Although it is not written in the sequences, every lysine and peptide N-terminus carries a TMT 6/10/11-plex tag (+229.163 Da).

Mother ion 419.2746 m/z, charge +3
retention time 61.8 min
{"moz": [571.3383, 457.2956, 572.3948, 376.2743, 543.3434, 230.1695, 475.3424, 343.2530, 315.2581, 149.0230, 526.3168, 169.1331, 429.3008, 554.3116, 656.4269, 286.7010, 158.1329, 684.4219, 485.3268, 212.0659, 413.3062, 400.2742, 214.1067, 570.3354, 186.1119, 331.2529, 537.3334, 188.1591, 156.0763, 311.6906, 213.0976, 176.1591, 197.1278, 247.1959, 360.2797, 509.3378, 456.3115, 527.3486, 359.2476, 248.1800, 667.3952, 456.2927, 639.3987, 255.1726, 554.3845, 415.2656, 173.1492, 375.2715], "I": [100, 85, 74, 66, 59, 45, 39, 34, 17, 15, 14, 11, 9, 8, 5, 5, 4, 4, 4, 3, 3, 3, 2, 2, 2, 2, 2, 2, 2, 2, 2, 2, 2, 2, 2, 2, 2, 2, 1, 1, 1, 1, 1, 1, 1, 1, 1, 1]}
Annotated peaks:
b(3)	571.34
b(2)	457.30
y(3)	572.39
y(1)	376.27
a(3)	543.34
intact tag	230.17
y(2)	475.34
b(1)	343.25
a(1)	315.26
PV-28 internal	169.13
a(2)	429.30
b(3)-17	554.31
a(4)	656.43
y(3)^2	286.70
b(4)	684.42
PV internal	197.13
y(1)-17	359.25
b(4)-17	667.40
y(3)-18	554.38
Candidate: INNLPVK - very strong
PTMs: only the fixed ones
Elemental formula: C52[13C]8H104N12[15N]2O14
Monoisotopic mass: 1254.8066 Da
Precursor error: -3.6 ppm
Share of listed intensity explained: 87%
Observed mass: 1254.802 Da
Stretches of unproven order: none

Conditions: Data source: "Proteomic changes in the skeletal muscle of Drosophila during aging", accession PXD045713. Sample species: Drosophila melanogaster. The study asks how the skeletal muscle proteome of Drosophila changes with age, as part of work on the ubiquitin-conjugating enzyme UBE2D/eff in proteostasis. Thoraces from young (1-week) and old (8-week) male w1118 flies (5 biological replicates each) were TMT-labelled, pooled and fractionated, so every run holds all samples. Protease used: trypsin. Recorded with HCD fragmentation (instrument: Orbitrap Fusion).